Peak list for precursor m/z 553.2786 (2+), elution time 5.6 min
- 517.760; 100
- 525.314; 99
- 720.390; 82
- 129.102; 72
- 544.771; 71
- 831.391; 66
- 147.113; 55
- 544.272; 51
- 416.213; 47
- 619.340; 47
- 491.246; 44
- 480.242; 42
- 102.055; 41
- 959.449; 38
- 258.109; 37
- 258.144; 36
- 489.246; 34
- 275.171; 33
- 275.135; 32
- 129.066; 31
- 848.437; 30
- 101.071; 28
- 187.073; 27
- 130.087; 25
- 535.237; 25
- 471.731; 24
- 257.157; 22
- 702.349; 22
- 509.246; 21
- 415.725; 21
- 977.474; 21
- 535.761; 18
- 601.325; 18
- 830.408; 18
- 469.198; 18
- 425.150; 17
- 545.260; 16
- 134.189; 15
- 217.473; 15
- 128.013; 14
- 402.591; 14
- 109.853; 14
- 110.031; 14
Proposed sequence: AGEQTKSEQK (very strong, 99%)
Modified residues: none
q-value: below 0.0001
Order not fixed by the main ion series: none
Identified fragments: y1 147.113, y2 275.171, y4 491.246, y5 619.340, y6 720.390, y7 848.437, y8 977.474, y8²⁺ 489.246, y9²⁺ 517.760, b2 129.066, b3 258.109, b7 702.349, b8 831.391, b9 959.449, y1-H2O 129.102, y1-NH3 130.087, y2-NH3 258.144, y5-H2O 601.325, y7-H2O²⁺ 415.725, y7-NH3²⁺ 416.213, y8-H2O²⁺ 480.242, y9-NH3²⁺ 509.246, b5-H2O 469.198, a2 101.071, precursor-H2O²⁺ 544.272, precursor-NH3²⁺ 544.771, int(GE) 187.073, immonium E 102.055

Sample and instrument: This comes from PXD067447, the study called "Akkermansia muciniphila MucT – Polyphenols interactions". Sample from Akkermansia muciniphila ATCC BAA-835. Experimental condition: strain: MucT (ATCC BAA-835); material: cells; medium: basal medium; treatment: vehicle control; time: 21 h. Digestion: trypsin. Which instrument and fragmentation? Orbitrap Exploris 480 and HCD.